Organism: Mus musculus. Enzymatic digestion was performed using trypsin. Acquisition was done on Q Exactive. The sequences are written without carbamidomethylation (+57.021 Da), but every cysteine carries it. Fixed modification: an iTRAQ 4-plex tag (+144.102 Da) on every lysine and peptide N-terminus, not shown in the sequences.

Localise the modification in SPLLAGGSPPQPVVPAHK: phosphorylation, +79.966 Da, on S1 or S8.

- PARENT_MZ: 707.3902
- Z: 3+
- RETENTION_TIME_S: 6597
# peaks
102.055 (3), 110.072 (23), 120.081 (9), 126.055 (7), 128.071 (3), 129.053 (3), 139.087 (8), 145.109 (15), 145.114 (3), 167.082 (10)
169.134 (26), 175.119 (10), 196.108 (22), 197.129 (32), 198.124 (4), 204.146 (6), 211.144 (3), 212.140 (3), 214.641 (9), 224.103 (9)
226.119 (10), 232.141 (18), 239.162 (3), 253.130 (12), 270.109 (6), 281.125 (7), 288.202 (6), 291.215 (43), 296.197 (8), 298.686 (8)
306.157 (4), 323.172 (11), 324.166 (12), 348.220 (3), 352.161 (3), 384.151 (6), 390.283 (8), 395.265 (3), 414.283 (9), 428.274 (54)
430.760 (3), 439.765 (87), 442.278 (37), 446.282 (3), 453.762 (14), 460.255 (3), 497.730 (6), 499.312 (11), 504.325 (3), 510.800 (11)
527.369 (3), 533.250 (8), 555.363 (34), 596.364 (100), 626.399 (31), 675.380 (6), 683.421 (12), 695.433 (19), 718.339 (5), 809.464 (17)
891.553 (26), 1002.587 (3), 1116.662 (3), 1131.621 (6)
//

The site is S8, that is, SPLLAGGS(ph)PPQPVVPAHK. The fragment evidence, b3 at 442.278, b4 at 555.363 and b5 at 626.399, agrees with S8 but not with S1.

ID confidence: 99%
Fragment ions: 110.072 (Imm-H) | 145.109 (tag ion) | 169.134 (internal PV-CO) | 197.129 (internal PV) | 198.124 (internal PQ-CO) | 204.146 (a1) | 211.144 (internal PL) | 214.641 (y2^2+) | 226.119 (internal PQ) | 232.141 (b1) | 291.215 (y1) | 296.197 (internal PVV) | 298.686 (y4^2+) | 306.157 (internal PAH) | 323.172 (internal PPQ) | 348.220 (y5^2+) | 395.265 (internal PLLA) | 414.283 (a3) | 428.274 (y2) | 442.278 (b3) | 446.282 (y7^2+) | 499.312 (y3) | 527.369 (a4) | 555.363 (b4) | 596.364 (y4) | 626.399 (b5) | 683.421 (b6) | 695.433 (y5) | 809.464 (b8-H3PO4) | 891.553 (y7) | 1002.587 (y8-NH3) | 1116.662 (y9) | 1131.621 (b11-H3PO4)